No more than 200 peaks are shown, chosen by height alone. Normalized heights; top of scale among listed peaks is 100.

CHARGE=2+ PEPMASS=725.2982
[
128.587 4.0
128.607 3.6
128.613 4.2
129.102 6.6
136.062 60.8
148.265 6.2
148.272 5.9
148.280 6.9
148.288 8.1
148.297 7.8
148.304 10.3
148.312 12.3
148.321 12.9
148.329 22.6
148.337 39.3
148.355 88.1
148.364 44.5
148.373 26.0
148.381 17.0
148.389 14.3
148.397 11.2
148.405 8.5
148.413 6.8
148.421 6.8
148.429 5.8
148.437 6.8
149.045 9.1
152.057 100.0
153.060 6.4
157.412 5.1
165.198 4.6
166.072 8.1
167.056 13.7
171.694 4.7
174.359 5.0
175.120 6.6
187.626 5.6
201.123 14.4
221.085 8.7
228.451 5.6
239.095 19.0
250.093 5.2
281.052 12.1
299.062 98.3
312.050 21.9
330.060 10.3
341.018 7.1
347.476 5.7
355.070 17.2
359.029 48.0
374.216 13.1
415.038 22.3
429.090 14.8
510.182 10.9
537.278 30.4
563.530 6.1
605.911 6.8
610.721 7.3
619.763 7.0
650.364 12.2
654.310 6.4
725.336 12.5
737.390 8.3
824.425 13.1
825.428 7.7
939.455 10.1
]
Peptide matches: none found

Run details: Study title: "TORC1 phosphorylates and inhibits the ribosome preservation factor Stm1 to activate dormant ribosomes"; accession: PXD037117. Organisms in this study: Saccharomyces cerevisiae and Homo sapiens. Experimental condition: extract: phosphopeptides (Fe(III)-IMAC enrichment). MS used: Orbitrap Fusion Lumos.